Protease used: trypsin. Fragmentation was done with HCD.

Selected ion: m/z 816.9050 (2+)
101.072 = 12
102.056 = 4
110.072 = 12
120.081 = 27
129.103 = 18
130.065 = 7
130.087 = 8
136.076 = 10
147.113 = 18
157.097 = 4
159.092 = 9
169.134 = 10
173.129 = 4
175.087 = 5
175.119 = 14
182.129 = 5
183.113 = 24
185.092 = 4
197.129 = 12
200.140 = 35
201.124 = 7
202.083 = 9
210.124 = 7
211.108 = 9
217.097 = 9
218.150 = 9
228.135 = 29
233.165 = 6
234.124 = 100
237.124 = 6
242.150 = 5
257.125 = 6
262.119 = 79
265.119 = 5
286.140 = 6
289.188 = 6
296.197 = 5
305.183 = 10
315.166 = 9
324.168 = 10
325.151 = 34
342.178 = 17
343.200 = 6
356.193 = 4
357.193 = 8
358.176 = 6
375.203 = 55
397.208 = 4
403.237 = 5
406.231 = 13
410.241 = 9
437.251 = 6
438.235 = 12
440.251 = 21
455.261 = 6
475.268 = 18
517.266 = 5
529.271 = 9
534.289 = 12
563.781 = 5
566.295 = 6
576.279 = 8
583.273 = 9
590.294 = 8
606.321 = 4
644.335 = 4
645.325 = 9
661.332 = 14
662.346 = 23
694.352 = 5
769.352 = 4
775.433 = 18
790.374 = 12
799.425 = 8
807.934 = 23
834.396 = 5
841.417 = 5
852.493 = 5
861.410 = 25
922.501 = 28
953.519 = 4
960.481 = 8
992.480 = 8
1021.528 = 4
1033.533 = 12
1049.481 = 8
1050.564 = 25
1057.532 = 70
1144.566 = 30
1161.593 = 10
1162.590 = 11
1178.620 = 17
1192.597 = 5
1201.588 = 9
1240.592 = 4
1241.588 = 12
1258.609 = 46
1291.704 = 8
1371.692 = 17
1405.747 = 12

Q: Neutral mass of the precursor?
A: 1631.795 Da, from (m/z − 1.00728) × 2.

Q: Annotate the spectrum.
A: 147.113: y1, 218.150: y2, 289.188: y3, 475.268: y4, 590.294: y5, 661.332: y6, 790.374: y7, 861.410: y8, 960.481: y9, 1057.532: y10, 529.271: y10++, 1144.566: y11, 1258.609: y12, 1371.692: y13, 262.119: b2, 375.203: b3, 576.279: b5, 129.103: y1-H2O, 130.087: y1-NH3, 200.140: y2-H2O, 201.124: y2-NH3, 563.781: y11-H2O++, 1240.592: y12-H2O, 1241.588: y12-NH3, 357.193: b3-H2O, 358.176: b3-NH3, 234.124: a2, 157.097: int(SP-CO), 169.134: int(PV-CO), 185.092: int(SP), 197.129: int(PV), 202.083: int(NS), 315.166: int(INS), 397.208: int(PVAQ(deam)), 583.273: int(PVAQ(deam)AD), 120.081: imm F, 159.092: imm W

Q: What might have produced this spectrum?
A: {"NFINSPVAQ(deam)ADWAAK": "99%"}
Likely also present: QVNLQQFIQQTGTK/2 at m/z 816.94, with 228.135: b2, 305.183: y3, 342.178: b3, 406.231: y4, 455.261: b4, 534.289: y5, 662.346: y6, 775.433: y7, 922.501: y8, 1050.564: y9, 1178.620: y10, 1291.704: y11, 1405.747: y12